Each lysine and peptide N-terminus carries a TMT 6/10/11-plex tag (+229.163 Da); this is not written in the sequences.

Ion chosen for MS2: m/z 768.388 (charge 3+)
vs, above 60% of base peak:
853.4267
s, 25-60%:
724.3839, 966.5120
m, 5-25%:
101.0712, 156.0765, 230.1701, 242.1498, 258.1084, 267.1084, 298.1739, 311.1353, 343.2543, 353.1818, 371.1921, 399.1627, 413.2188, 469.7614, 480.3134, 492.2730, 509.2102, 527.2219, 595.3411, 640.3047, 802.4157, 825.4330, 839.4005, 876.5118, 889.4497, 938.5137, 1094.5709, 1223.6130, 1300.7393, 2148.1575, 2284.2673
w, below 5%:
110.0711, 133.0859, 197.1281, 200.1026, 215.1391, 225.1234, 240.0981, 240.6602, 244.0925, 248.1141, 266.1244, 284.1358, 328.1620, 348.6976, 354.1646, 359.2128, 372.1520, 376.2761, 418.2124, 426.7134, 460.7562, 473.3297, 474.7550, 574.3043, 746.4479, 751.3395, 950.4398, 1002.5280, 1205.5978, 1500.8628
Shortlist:
  LHDEEIQELQAQIQDQH (confidence 0.99)
Calculated mass: 2302.1392 Da | Explained intensity: 77% | Precursor neutral mass: 2302.142 Da
What each peak is: y1 = 156.0765, y2 = 284.1358, y3 = 399.1627, y4 = 527.2219, y5 = 640.3047, y7 = 839.4005, b1 = 343.2543, b2 = 480.3134, b2++ = 240.6602, b3 = 595.3411, b3++ = 298.1739, b4 = 724.3839, b5 = 853.4267, b6 = 966.5120, b7 = 1094.5709, b8 = 1223.6130, y2-H2O = 266.1244, y2-NH3 = 267.1084, y4-H2O = 509.2102, y6-NH3 = 751.3395, y8-NH3 = 950.4398, b5-H2O++ = 418.2124, b6-H2O++ = 474.7550, b8-H2O = 1205.5978, a5 = 825.4330, a6 = 938.5137, internal QA = 200.1026, internal QE-H2O = 240.0981, internal IQ = 242.1498, internal QD = 244.0925, internal QE = 258.1084, internal QAQ = 328.1620, internal EIQ-H2O = 353.1818, internal EIQ = 371.1921, internal QDQ = 372.1520, immonium Q = 101.0712, immonium H = 110.0711, tag ion = 230.1701

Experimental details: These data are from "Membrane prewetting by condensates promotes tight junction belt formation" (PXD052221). The sample derives from Canis lupus familiaris. Sample details: strain: MDCK-II. Digestion was done with trypsin. Source instrument: Orbitrap Fusion Lumos.